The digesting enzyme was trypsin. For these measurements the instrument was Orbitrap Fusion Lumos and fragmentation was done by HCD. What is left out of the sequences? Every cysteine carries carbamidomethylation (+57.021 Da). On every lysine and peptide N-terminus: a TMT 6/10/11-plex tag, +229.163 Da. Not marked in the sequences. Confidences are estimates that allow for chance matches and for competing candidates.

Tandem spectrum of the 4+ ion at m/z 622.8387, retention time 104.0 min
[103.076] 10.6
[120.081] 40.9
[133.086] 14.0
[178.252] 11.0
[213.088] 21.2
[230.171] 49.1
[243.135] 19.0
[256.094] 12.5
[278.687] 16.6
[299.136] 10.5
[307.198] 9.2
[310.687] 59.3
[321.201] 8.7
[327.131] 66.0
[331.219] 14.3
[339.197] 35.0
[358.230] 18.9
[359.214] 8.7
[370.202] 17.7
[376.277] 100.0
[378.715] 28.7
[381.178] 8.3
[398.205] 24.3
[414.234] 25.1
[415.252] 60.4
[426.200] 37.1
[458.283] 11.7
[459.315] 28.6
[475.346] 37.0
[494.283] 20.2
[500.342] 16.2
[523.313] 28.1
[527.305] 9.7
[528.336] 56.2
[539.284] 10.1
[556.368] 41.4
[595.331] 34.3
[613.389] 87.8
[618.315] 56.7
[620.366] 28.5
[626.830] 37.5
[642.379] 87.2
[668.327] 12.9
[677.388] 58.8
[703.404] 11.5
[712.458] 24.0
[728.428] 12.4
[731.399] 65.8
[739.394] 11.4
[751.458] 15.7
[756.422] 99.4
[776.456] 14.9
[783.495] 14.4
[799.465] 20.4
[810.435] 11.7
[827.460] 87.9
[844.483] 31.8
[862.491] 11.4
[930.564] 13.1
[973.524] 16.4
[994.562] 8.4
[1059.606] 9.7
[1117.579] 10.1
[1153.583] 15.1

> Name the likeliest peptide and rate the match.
{"QGLNNAPDNVLEFAVGPM(ox)K": 0.99}

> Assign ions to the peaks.
immonium F: 120.081
int. PD: 213.088
cleaved tag: 230.171
int. LE: 243.135
y3-CH4SO^2: 278.687
y4-CH4SO^2: 307.198
y3^2: 310.687
int. PDN: 327.131
y4^2: 339.197
b1: 358.230
y1: 376.277
b2: 415.252
int. PDNV: 426.200
y2-CH4SO: 459.315
a3: 500.342
y2: 523.313
b3: 528.336
int. PDNVL: 539.284
y3-CH4SO: 556.368
y4-CH4SO: 613.389
y3: 620.366
b4: 642.379
int. PDNVLE: 668.327
y4: 677.388
y5-CH4SO: 712.458
a5: 728.428
b5-NH3: 739.394
b5: 756.422
y5: 776.456
y6-CH4SO: 783.495
a6: 799.465
b6-NH3: 810.435
b6: 827.460
y7-CH4SO: 930.564
y7: 994.562
y8-CH4SO: 1059.606
b9: 1153.583